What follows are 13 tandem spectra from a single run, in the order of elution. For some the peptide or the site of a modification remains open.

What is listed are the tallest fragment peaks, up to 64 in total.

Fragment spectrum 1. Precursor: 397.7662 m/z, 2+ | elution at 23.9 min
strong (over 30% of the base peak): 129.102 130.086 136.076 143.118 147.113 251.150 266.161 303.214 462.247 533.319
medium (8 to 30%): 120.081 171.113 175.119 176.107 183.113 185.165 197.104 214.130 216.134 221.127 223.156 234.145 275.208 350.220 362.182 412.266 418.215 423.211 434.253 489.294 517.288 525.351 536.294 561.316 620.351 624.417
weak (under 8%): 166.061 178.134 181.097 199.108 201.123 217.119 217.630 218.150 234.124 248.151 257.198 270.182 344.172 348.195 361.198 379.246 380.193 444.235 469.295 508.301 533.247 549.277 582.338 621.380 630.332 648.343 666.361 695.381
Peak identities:
| m/z | ion |
|---|---|
| 129.102 | y1-H2O |
| 130.086 | y1-NH3 |
| 143.118 | a2 |
| 147.113 | y1 |
| 171.113 | b2 |
| 257.198 | y2-H2O |
| 270.182 | b3 |
| 275.208 | y2 |
| 350.220 | int(VLH) |
| 379.246 | int(LHK) |
| 412.266 | y3 |
| 525.351 | y4 |
| 624.417 | y5 |
Assignment: GLVLHKK (prob. 75%) / anything else (prob. 25%)

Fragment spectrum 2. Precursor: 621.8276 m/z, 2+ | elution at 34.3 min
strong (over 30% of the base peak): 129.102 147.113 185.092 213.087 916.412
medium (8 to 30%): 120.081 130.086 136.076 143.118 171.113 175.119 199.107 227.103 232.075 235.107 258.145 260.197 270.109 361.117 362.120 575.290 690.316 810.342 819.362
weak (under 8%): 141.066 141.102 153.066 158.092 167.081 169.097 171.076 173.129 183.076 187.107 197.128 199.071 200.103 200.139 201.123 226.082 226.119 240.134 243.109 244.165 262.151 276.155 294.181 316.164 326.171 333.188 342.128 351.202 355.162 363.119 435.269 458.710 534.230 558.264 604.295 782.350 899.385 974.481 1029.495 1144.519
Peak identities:
| m/z | ion |
|---|---|
| 120.081 | imm F |
| 129.102 | y1-H2O |
| 130.086 | y1-NH3 |
| 136.076 | imm Y |
| 147.113 | y1 |
| 199.107 | b2-NH3 |
| 294.181 | y2 |
| 351.202 | y3 |
Assignment: KSNQGTYIGFK (prob. 55%) / anything else (prob. 45%)

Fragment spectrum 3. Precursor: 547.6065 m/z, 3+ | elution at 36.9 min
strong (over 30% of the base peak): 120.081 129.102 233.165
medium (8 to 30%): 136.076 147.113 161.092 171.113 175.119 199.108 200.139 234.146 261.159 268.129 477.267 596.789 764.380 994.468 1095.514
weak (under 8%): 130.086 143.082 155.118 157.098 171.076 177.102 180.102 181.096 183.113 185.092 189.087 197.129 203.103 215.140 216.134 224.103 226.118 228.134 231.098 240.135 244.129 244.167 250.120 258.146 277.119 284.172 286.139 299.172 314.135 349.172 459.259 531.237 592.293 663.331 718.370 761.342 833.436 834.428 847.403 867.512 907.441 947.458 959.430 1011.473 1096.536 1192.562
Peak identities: none made
Assignment: no confident match

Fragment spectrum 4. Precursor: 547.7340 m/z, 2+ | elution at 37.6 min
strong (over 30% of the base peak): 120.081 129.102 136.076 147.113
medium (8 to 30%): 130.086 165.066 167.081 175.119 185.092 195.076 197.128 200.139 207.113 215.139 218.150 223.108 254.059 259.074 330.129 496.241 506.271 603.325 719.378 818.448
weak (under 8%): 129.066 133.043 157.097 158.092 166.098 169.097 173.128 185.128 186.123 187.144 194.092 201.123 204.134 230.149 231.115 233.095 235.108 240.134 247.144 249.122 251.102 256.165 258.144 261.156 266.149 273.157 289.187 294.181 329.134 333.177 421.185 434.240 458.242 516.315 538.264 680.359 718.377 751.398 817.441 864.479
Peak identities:
| m/z | ion |
|---|---|
| 120.081 | imm F |
| 129.102 | y1-H2O |
| 130.086 | y1-NH3 |
| 133.043 | imm C(cam) |
| 136.076 | imm Y |
| 147.113 | y1 |
| 249.122 | a2 |
| 261.156 | y2 |
| 421.185 | y3 |
Assignment: EFYAYC(+57.02)NK (prob. 30%) / anything else (prob. 70%)
Probably mixed in: KTLAALYGEK [z=2] - b2 230.149, y3 333.177, y4 496.241, y6 680.359, y7 751.398, y8 864.479

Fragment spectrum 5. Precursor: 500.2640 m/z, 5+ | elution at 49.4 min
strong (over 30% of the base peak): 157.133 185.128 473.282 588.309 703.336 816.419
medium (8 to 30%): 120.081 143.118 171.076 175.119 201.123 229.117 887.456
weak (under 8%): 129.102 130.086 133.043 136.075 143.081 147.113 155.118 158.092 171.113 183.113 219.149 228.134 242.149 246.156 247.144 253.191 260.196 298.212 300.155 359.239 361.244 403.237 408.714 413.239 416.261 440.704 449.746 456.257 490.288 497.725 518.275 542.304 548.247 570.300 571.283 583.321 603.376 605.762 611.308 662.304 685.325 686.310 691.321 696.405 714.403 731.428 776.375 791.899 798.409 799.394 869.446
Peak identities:
| m/z | ion |
|---|---|
| 133.043 | imm C(cam) |
| 158.092 | y1-NH3 |
| 175.119 | y1 |
| 449.746 | y8²⁺ |
| 518.275 | y9²⁺ |
| 583.321 | b5 |
| 611.308 | y11²⁺ |
| 691.321 | y12²⁺ |
| 696.405 | b6 |
| 776.375 | y14²⁺ |
| 791.899 | b14-NH3²⁺ |
Assignment: LTRPDLHLGLC(+57.02)GEHGARPENVR (prob. 90%)
Mods: carbamidomethylation on C11; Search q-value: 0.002

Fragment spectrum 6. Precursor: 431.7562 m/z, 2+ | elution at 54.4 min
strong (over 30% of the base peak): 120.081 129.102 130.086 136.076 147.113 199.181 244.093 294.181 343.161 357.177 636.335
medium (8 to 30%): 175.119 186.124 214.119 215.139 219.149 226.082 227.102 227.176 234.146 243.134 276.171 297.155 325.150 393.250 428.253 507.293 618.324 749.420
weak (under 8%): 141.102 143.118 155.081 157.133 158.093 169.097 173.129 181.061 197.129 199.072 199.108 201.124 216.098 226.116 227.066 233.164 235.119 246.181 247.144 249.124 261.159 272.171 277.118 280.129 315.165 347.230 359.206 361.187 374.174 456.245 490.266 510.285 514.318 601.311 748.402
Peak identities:
| m/z | ion |
|---|---|
| 120.081 | imm F |
| 129.102 | y1-H2O |
| 130.086 | y1-NH3 |
| 147.113 | y1 |
| 186.124 | int(NV-CO) |
| 199.181 | a2 |
| 214.119 | int(NV) |
| 215.139 | int(IE-CO) |
| 216.098 | int(EN-CO) |
| 219.149 | int(VF-CO) |
| 226.082 | int(EN-H2O) |
| 227.176 | b2 |
| 243.134 | int(IE) |
| 244.093 | int(EN) |
| 247.144 | int(VF) |
| 276.171 | y2-H2O |
| 294.181 | y2 |
| 325.150 | int(ENV-H2O) |
| 343.161 | int(ENV) |
| 357.177 | int(IEN) |
| 361.187 | int(NVF) |
| 393.250 | y3 |
| 456.245 | int(IENV) |
| 490.266 | y4-NH3 |
| 507.293 | y4 |
| 618.324 | y5-H2O |
| 636.335 | y5 |
| 749.420 | y6 |
Assignment: LIENVFK (prob. 99%)
Mods: none; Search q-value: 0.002

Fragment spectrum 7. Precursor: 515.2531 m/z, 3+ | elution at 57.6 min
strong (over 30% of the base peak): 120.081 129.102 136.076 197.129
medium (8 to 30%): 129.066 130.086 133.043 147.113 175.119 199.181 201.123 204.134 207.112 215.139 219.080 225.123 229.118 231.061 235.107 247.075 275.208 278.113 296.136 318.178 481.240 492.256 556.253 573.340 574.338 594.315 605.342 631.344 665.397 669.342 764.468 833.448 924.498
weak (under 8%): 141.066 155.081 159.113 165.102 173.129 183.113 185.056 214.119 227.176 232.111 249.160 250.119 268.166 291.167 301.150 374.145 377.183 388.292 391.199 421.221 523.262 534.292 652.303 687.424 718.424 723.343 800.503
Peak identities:
| m/z | ion |
|---|---|
| 120.081 | imm F |
| 129.102 | y1-H2O |
| 130.086 | y1-NH3 |
| 133.043 | imm C(cam) |
| 136.076 | imm Y |
| 147.113 | y1 |
| 215.139 | a2 |
| 225.123 | b2-H2O |
| 275.208 | y2 |
| 377.183 | int(VNY) |
| 388.292 | y3 |
| 391.199 | int(NYI) |
| 665.397 | y5 |
| 764.468 | y6 |
| 924.498 | y7 |
Assignment: ELDDFC(+57.02)VNYIKK (prob. 95%)
Mods: carbamidomethylation on C6; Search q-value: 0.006

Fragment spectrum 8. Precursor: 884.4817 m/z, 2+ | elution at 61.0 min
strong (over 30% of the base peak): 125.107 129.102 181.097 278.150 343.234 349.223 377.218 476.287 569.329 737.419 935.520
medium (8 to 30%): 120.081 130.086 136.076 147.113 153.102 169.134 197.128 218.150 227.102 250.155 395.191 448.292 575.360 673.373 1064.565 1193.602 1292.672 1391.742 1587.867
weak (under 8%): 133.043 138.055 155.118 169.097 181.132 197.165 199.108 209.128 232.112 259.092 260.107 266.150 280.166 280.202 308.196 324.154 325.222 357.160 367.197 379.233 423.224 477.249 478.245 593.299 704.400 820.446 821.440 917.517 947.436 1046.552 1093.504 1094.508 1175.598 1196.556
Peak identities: none made
Assignment: unassigned

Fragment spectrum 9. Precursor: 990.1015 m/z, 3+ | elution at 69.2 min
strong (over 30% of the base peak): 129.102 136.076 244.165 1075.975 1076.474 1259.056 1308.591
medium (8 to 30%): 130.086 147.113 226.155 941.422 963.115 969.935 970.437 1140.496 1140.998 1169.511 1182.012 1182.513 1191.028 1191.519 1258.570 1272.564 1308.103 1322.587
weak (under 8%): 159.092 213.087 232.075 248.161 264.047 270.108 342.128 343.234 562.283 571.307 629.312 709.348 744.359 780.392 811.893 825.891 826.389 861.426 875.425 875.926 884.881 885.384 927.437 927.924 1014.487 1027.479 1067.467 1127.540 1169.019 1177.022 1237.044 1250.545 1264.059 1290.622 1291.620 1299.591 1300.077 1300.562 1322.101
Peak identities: none made
Assignment: no reliable match

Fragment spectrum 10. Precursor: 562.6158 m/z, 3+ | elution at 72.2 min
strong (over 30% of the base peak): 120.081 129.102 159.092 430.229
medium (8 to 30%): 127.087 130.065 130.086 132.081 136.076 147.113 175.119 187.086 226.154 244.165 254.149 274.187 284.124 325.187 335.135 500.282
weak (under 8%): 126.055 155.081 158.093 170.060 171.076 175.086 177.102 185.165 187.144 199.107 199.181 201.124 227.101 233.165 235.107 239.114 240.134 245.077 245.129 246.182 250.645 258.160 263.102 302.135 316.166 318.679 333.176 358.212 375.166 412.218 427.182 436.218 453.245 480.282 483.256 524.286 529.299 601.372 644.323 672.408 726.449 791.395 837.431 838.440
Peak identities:
| m/z | ion |
|---|---|
| 120.081 | imm F |
| 127.087 | int(PG-CO) |
| 129.102 | y1-H2O |
| 130.086 | y1-NH3 |
| 136.076 | imm Y |
| 147.113 | y1 |
| 155.081 | int(PG) |
| 159.092 | imm W |
| 235.107 | int(FD-CO) |
| 254.149 | int(VPG) |
| 263.102 | int(FD) |
| 284.124 | int(PGE) |
| 325.187 | b3-NH3 |
| 333.176 | y3 |
| 335.135 | int(NGY) |
| 412.218 | y4-H2O |
| 430.229 | y4 |
| 529.299 | y5 |
| 644.323 | y6 |
| 791.395 | y7 |
Assignment: VKNGYFWFDVPGEK (prob. 90%)
Mods: none; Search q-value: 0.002

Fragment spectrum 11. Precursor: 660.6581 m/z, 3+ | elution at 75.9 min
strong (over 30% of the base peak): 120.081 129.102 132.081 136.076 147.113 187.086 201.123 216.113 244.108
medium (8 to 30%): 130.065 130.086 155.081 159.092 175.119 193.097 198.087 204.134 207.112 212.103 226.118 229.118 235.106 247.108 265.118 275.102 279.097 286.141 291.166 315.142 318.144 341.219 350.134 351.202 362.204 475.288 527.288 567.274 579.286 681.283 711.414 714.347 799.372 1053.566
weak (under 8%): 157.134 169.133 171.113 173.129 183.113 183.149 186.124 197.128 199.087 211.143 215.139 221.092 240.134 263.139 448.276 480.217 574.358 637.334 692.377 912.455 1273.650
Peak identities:
| m/z | ion |
|---|---|
| 120.081 | imm F |
| 129.102 | y1-H2O |
| 130.086 | y1-NH3 |
| 136.076 | imm Y |
| 147.113 | y1 |
| 183.113 | b4-NH3²⁺ |
| 211.143 | b2-NH3 |
| 318.144 | int(PGY) |
| 351.202 | y3 |
| 567.274 | y5 |
| 681.283 | int(PGYFTD) |
| 692.377 | b6 |
| 714.347 | y6 |
Assignment: VKPGYFTDPNFFTDGFK (prob. 80%) / anything else (prob. 20%)

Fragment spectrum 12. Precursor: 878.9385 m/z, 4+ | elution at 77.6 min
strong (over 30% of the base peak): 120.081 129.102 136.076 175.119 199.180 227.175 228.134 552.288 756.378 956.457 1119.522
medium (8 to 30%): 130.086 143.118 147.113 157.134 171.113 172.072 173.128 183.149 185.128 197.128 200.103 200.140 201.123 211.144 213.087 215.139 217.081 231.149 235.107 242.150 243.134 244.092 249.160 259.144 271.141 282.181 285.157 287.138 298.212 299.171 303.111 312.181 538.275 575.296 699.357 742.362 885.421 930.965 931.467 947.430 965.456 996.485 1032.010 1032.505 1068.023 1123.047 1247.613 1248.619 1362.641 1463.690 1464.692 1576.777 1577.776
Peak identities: none made
Assignment: unidentified

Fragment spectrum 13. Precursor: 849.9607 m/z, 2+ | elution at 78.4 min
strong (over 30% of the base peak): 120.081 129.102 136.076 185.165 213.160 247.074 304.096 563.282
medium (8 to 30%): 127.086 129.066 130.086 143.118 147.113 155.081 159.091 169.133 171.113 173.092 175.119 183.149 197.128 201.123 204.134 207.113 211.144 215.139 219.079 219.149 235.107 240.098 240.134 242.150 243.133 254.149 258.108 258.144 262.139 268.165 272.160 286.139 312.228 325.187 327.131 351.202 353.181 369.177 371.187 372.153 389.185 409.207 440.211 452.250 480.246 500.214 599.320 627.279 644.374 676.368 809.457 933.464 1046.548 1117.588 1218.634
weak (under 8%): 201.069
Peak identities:
| m/z | ion |
|---|---|
| 120.081 | imm F |
| 129.102 | y1-H2O |
| 130.086 | y1-NH3 |
| 147.113 | y1 |
| 185.165 | a2 |
| 204.134 | y2 |
| 213.160 | b2 |
| 240.098 | int(AGE-H2O) |
| 258.108 | int(AGE) |
| 312.228 | b3 |
| 351.202 | y3 |
| 452.250 | y4 |
| 599.320 | y5 |
| 809.457 | y7 |
Assignment: IVVFSSAGEPLFTFGK (prob. 95%)
Mods: none; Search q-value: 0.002

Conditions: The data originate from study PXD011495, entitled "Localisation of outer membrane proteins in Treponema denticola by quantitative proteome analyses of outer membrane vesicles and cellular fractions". Sample from Treponema denticola ATCC 35405. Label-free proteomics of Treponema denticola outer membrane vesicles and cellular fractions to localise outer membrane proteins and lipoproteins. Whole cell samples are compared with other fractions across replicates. Conditions of this sample: strain: ATCC 35405. Digest: trypsin. Mass spectrometer: Q Exactive.